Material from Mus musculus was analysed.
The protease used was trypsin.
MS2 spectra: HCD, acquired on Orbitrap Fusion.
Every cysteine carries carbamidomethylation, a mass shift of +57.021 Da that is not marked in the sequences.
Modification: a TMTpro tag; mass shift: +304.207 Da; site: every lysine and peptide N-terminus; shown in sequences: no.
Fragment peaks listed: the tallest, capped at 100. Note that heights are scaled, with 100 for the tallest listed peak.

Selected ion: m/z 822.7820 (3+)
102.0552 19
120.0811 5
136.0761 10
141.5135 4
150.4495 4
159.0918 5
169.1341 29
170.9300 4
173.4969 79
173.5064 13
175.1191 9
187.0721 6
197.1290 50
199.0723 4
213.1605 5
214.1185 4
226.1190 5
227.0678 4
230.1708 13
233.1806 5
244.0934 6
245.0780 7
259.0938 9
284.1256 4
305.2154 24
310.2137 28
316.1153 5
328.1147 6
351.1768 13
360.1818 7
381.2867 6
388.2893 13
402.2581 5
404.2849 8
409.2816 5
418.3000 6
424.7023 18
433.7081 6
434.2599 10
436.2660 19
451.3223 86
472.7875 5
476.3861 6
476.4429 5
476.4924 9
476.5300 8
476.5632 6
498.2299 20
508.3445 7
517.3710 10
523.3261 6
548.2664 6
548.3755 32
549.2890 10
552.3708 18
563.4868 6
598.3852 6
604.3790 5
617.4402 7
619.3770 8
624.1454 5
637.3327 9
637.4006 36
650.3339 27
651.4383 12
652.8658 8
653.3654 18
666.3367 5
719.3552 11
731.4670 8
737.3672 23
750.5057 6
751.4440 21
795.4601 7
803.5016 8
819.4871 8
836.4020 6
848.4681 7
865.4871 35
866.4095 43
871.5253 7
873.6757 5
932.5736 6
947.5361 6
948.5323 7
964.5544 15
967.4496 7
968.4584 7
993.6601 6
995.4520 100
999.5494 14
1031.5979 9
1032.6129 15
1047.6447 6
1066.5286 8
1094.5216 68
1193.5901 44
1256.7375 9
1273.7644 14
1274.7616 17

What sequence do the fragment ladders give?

The precursor m/z of 822.7820 at charge 3+ translates to a neutral mass of 2465.324 Da.

The y series goes from the C-terminus, and its starting value is water plus a proton (19.018):
y1 451.3223: +432.3045 = K(+304.21)
y2 637.4006: +186.0783 = W
y3 751.4440: +114.0434 = N
y4 865.4871: +114.0431 = N
y5 964.5544: +99.0673 = V
y? 1273.7644: +309.2100 = a gap, not read here
How far from the last y ion to MH+? 1192.57 = a gap, not read here

For the b series, read from the N-terminus and start from a proton (1.007):
b1 434.2599: +433.2526 = E with the terminal +304.21
b2 549.2890: +115.0291 = D
b3 650.3339: +101.0449 = T
b4 737.3672: +87.0333 = S
b5 866.4095: +129.0423 = E
b6 995.4520: +129.0425 = E
b7 1094.5216: +99.0696 = V
b8 1193.5901: +99.0685 = V

Together the steps give EDTSEEVV{309.2100}VNNWK, with each open stretch written as its mass.

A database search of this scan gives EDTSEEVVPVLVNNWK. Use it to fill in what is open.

- PVL: calculated 309.205, observed 309.2100
Its calculated mass is 2465.330 Da, and the precursor gives 2465.324.

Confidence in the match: 0.99
Annotation: y1+ at 451.3223, y2+ at 637.4006, y3+ at 751.4440, y4+ at 865.4871, y5+ at 964.5544, y8+ at 1273.7644, b1+ at 434.2599, b2+ at 549.2890, b3+ at 650.3339, b4+ at 737.3672, b5+ at 866.4095, b6+ at 995.4520, b7+ at 1094.5216, b8+ at 1193.5901, y4-NH3+ at 848.4681, y5-NH3+ at 947.5361, y8-NH3+ at 1256.7375, b4-H2O+ at 719.3552, a7+ at 1066.5286, int(VP-CO) at 169.1341, int(VP) at 197.1290, int(VL) at 213.1605, int(VN) at 214.1185, int(EE) at 259.0938, int(PVL) at 310.2137, int(VPVL) at 409.2816, int(PVLVN) at 523.3261, imm. E at 102.0552, imm. W at 159.0918, tag ion at 305.2154, y5-NH3+ M+1 at 948.5323, y8+ M+1 at 1274.7616